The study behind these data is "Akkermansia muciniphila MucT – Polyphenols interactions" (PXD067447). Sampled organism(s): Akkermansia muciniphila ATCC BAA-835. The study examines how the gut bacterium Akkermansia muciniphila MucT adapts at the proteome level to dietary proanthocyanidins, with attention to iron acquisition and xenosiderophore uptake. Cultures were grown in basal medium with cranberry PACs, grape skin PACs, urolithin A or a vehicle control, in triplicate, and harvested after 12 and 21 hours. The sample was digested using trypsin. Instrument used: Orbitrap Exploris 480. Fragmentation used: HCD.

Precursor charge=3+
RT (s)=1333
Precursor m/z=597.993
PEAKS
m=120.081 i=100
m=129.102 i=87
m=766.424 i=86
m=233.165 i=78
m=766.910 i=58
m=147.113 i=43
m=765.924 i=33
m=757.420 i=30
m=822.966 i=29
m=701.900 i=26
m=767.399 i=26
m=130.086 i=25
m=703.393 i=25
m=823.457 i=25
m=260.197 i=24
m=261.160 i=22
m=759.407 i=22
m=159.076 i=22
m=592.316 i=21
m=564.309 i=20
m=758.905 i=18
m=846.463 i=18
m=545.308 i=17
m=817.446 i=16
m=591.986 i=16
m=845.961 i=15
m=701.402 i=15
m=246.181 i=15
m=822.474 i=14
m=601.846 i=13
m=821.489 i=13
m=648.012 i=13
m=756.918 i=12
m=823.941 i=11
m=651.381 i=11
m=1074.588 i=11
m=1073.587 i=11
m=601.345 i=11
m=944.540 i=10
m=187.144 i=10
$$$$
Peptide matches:
1. TGVENKDNIYRLELK	0.90
Calculated mass: 1790.9527 Da | Matched intensity: 36% | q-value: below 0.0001 | Observed mass: 1790.957 Da
Interpreted peaks:
147.113,y(1)
260.197,y(2)
821.489,y(6)
703.393,y(11)++
817.446,y(13)++
845.961,y(14)++
564.309,y(14)+++
159.076,b(2)
129.102,y(1)-H2O
130.086,y(1)-NH3
758.905,y(12)-H2O++
759.407,y(12)-NH3++
591.986,prec-H2O+++
592.316,prec-NH3+++
846.463,y(14)++ isotope